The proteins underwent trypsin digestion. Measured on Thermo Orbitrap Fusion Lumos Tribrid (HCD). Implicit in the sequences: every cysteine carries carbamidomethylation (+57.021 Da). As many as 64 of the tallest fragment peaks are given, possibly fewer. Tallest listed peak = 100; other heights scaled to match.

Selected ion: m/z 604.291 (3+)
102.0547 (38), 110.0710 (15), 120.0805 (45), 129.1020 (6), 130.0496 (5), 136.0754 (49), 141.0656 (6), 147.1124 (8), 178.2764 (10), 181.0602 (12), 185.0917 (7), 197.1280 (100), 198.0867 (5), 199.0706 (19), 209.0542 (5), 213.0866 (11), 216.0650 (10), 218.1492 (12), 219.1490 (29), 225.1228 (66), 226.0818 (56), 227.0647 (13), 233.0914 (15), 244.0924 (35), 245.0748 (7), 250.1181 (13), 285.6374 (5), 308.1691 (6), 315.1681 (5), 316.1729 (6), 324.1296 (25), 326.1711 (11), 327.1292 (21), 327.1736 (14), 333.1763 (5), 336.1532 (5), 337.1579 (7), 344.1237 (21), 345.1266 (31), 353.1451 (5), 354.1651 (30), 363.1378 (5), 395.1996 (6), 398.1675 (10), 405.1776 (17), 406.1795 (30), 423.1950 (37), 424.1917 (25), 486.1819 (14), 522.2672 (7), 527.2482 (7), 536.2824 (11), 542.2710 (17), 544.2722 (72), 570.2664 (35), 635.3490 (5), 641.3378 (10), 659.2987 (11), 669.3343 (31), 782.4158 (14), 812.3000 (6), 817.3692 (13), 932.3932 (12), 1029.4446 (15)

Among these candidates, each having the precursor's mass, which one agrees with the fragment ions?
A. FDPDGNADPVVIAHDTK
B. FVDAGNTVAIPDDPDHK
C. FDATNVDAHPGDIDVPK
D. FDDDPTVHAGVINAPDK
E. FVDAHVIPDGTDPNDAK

Best fit: E

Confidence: confident, 99%
Labelled peaks: 147.1124 is y1 +K; 218.1492 is y2 +A; 333.1763 is y3 +D; 544.2722 is y5 +PN; 659.2987 is y6 +D; 817.3692 is y8 +GT; 932.3932 is y9 +D; 1029.4446 is y10 +P; 570.2664 is b5; 285.6374 is b5^2+; 669.3343 is b6 +V; 782.4158 is b7 +I; 129.1020 is y1-H2O; 315.1681 is y3-H2O; 527.2482 is y5-NH3; 219.1490 is a2; 542.2710 is a5; 641.3378 is a6; 308.1691 is int AHV; 324.1296 is int DAH; 326.1711 is int IPD; 327.1292 is int DPN; 398.1675 is int PNDA; 423.1950 is int VDAH; 486.1819 is int PDGTD; 110.0710 is imm. H; 120.0805 is imm. F